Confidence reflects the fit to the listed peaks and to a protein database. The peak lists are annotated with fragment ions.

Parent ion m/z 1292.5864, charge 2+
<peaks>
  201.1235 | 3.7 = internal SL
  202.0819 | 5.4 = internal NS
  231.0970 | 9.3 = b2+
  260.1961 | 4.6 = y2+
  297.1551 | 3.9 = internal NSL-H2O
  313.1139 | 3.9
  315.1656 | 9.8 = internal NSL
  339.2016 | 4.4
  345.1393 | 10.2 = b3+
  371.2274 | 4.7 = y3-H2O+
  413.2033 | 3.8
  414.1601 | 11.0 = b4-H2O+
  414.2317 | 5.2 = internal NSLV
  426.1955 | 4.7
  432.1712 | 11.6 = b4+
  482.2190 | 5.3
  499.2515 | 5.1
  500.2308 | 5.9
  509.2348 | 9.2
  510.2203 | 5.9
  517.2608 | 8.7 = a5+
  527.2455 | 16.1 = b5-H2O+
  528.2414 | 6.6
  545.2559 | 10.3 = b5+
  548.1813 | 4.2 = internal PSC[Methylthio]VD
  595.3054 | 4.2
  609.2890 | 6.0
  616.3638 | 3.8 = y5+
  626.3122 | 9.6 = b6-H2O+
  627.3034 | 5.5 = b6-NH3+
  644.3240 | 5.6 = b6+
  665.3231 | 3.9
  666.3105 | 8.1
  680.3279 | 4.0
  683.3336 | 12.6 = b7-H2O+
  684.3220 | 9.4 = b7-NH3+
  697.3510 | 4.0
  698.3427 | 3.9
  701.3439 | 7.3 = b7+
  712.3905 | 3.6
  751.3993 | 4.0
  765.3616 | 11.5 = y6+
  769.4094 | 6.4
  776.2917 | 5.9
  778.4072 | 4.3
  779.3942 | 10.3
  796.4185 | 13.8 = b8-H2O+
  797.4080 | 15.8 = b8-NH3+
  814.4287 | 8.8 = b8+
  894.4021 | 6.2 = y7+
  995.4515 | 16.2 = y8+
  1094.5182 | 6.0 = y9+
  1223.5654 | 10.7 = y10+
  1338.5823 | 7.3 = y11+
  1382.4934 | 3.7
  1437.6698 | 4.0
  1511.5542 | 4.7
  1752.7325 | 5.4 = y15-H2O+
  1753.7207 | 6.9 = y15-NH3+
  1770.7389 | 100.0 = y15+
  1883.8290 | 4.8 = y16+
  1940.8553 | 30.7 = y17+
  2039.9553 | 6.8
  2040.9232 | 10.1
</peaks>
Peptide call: TENSLVGLPSC[Methylthio]VDEVTEC[Methylthio]NLELK [99%]
PTMs: methylthio (MMTS) blocking on C11 and methylthio (MMTS) blocking on C18 | Chemical formula: C106H178N26O40S4 | Calculated mass: 2583.1576 Da | Precursor mass error: +0.2 ppm | Intensity explained: 73% | Bond coverage: 15 of 22 | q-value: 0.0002 | Protein: PHD finger protein 3 (PHF3, Q92576) | Protein positions: 356-378 | Neutral mass: 2583.158 Da | Order taken from the database: T1-E2, P9-V12, N19-E21, L22-K23

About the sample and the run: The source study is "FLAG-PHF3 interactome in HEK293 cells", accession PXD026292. This sample is of Homo sapiens origin. Sample details: strain: HEK293T; material: cells (anti-FLAG immunoprecipitate); time: 48 h after transfection. The protease here was trypsin. Instrument: Q Exactive (fragmentation by HCD).